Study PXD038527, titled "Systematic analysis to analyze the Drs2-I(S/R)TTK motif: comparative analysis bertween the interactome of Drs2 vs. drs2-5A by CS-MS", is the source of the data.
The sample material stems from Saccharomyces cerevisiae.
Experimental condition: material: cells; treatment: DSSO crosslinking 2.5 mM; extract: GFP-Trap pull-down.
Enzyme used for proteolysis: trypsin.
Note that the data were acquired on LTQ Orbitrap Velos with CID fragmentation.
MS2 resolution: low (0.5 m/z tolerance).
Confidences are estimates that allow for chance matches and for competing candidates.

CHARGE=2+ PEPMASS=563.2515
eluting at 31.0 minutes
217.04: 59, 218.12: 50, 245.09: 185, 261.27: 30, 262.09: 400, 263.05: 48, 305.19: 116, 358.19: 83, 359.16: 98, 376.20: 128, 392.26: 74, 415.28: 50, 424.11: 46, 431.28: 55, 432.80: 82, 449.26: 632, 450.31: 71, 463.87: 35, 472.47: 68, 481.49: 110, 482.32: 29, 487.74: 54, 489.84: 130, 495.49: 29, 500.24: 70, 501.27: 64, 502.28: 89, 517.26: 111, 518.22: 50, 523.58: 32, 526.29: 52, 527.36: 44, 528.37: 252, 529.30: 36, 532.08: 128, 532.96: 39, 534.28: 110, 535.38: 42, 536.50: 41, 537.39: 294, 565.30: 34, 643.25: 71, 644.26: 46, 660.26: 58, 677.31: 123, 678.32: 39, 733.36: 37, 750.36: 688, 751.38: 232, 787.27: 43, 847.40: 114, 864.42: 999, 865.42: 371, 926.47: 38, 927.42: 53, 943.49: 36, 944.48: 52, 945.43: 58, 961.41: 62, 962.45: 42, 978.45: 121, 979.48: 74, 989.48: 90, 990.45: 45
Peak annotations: 305.19 is y(3) +SAK, 392.26 is y(4) +S, 449.26 is y(5) +G, 750.36 is y(7) +WD, 864.42 is y(8) +N, 432.80 is y(8)++, 978.45 is y(9) +N, 489.84 is y(9)++, 262.09 is b(2) +FN, 376.20 is b(3) +N, 677.31 is b(5) +WD, 431.28 is y(5)-H2O, 733.36 is y(7)-NH3, 847.40 is y(8)-NH3, 245.09 is b(2)-NH3, 358.19 is b(3)-H2O, 359.16 is b(3)-NH3, 660.26 is b(5)-NH3, 534.28 is a(4), 450.31 is y(5) 13C, 678.32 is b(5) 13C, 751.38 is y(7) 13C, 865.42 is y(8) 13C
ID: FNNWDGSSAK 99%
Theoretical neutral mass: 1124.4887 Da; Source protein: Rho-GTPase-activating protein RGD2 (RGD2, P43556); Taxon: Saccharomyces cerevisiae; Neutral mass: 1124.488 Da